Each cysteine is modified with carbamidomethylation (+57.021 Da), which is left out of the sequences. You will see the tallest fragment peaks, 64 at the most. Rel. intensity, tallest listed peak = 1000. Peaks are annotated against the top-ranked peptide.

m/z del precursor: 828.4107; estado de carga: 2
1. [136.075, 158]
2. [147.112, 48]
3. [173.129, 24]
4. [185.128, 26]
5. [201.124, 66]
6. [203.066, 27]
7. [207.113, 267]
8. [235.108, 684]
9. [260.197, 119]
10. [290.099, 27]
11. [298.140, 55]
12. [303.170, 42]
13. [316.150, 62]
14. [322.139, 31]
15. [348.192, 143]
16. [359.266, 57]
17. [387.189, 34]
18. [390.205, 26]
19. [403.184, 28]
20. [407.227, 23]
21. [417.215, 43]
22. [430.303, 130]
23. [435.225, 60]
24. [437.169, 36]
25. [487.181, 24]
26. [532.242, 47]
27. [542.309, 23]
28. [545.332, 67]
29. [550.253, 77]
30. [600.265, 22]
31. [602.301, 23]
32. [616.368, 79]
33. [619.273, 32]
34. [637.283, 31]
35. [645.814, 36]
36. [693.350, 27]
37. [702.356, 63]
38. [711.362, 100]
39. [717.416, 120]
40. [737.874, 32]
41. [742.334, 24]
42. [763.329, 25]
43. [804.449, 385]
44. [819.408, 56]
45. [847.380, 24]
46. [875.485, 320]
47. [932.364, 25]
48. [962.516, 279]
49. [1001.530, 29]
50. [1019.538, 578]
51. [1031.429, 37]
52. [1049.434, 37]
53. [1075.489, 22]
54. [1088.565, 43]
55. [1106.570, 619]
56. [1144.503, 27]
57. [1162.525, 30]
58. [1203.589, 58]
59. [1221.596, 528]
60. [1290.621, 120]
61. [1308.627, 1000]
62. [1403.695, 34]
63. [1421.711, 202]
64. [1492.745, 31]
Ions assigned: y1 (147.112) | y2 (260.197) | y3 (359.266) | y4 (430.303) | y5 (545.332) | y6 (616.368) | y7 (717.416) | y8 (804.449) | y9 (875.485) | y10 (962.516) | y11 (1019.538) | y12 (1106.570) | y13 (1221.596) | y14 (1308.627) | y15 (1421.711) | y15^2+ (711.362) | y16 (1492.745) | b2 (235.108) | b3 (348.192) | b4 (435.225) | b5 (550.253) | b6 (637.283) | y11-18 (1001.530) | y12-18 (1088.565) | y13-18 (1203.589) | y13-18^2+ (602.301) | y14-18 (1290.621) | y14-18^2+ (645.814) | y15-18 (1403.695) | y15-18^2+ (702.356) | y16-18^2+ (737.874) | b4-18 (417.215) | b5-18 (532.242) | b6-18 (619.273) | b8-18 (763.329) | a2 (207.113) | a4 (407.227) | precursor-18^2+ (819.408) | internal-LS-28 (173.129) | internal-AL (185.128) | internal-LS (201.124) | internal-SD (203.066) | internal-SDS (290.099) | internal-LSD-18 (298.140) | internal-LSD (316.150) | internal-ALSD (387.189) | internal-LSDS (403.184) | immonium Y (136.075)
Putative peptide: YALSDSGSASTADAVLK (prob. 99%)
Modified residues: none
Calculated mass: 1654.8050 Da
Error: +1.1 ppm
Cleavages seen: 16 of 16
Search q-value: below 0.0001
Protein's organism: Ferrimicrobium acidiphilum
Neutral mass: 1654.807 Da
Order not shown by the fragments: none

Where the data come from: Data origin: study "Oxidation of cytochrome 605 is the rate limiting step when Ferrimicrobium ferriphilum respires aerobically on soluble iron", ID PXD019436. The sample was prepared from Ferrimicrobium acidiphilum DSM 19497. The proteins had been digested by trypsin. Spectra were recorded on Orbitrap Fusion using HCD fragmentation.